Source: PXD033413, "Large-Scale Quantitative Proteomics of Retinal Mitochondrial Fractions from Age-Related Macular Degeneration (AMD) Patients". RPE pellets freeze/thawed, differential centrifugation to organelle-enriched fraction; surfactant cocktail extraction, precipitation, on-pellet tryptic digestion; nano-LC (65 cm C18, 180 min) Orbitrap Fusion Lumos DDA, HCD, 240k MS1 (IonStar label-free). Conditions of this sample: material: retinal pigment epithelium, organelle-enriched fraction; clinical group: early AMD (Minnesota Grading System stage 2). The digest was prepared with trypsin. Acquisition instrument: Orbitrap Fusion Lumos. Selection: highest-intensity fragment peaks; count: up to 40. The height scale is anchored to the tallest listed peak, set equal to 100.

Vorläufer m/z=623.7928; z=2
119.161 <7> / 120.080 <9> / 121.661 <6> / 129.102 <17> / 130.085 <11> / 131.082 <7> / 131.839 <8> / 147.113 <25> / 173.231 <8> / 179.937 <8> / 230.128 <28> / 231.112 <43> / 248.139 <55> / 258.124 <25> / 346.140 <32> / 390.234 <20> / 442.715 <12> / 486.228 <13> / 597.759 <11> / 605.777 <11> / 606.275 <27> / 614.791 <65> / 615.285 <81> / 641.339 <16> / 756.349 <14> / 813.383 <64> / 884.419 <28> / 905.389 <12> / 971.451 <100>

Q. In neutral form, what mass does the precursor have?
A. Taking the proton mass 1.00728 off the m/z and then multiplying by 2 gives 1245.571 Da.

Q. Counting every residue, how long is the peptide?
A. 12 residues long.

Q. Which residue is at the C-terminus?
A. Lysine [K].

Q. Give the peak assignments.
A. 147.11 -> y1 +K, 390.23 -> y4 +SGV, 641.34 -> y6 +NH, 756.35 -> y7 +D, 813.38 -> y8 +G, 884.42 -> y9 +A, 442.72 -> y9++, 971.45 -> y10 +S, 486.23 -> y10++, 129.10 -> y1-H2O, 130.09 -> y1-NH3, 258.12 -> b2-H2O, 346.14 -> b3-NH3, 248.14 -> a2, 614.79 -> p-H2O++, 615.29 -> p-NH3++, 120.08 -> Imm-F

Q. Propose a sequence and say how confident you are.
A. QFSAGDNHSGVK
Probability correct: 99%
Runners-up: none